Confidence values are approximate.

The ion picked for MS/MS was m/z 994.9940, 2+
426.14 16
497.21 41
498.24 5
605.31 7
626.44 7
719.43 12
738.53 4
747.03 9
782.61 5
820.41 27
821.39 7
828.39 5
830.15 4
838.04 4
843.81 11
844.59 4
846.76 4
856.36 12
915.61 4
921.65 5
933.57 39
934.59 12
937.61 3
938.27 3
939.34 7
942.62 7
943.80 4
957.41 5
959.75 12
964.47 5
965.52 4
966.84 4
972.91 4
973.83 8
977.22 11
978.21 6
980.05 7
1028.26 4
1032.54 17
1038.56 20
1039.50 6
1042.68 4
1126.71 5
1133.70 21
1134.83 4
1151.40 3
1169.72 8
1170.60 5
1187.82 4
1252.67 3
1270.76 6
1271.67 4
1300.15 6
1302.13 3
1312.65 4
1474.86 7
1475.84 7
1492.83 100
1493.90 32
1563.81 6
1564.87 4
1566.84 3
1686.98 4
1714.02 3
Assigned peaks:
b4: 426.14
b5: 497.21
b5 13C: 498.24
y5: 605.31
y6: 719.43
y13 2+: 747.03
y14 2+: 782.61
y7: 820.41
y7 13C: 821.39
a8: 828.39
b8: 856.36
y8-H2O: 915.61
y8: 933.57
y8 13C: 934.59
b9-H2O: 939.34
b9: 957.41
y9: 1032.54
b10-H2O: 1038.56
y10: 1133.70
y10 13C: 1134.83
b11: 1169.72
b11 13C: 1170.60
b12-H2O: 1252.67
b12: 1270.76
b12 13C: 1271.67
y13-H2O: 1474.86
y13-NH3: 1475.84
y13: 1492.83
y13 13C: 1493.90
y14: 1563.81
y14 13C: 1564.87
b15-H2O: 1566.84
b16: 1714.02
Top hit: (+26.02)-VGDQAPDFTVLTNSLEEK
Match confidence: 0.85
Modifications: an acetaldehyde adduct on the N-terminus
Bond coverage: 9 of 17
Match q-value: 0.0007
Taxon: Bacillus subtilis
Precursor neutral mass: 1987.973 Da
Order not shown by the fragments: V1-Q4, P6-F8, S14-E16, E17-K18

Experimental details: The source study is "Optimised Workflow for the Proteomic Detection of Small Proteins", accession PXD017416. This one is from Bacillus subtilis subsp. subtilis str. 168. Conditions of this sample: strain: 168 trp+; material: cells (intracellular proteins); extract: Lys-C digest; method: LTQ Orbitrap Elite, CID. Precursor fragmentation: CID. Expect fragment mass errors of up to 0.5 m/z.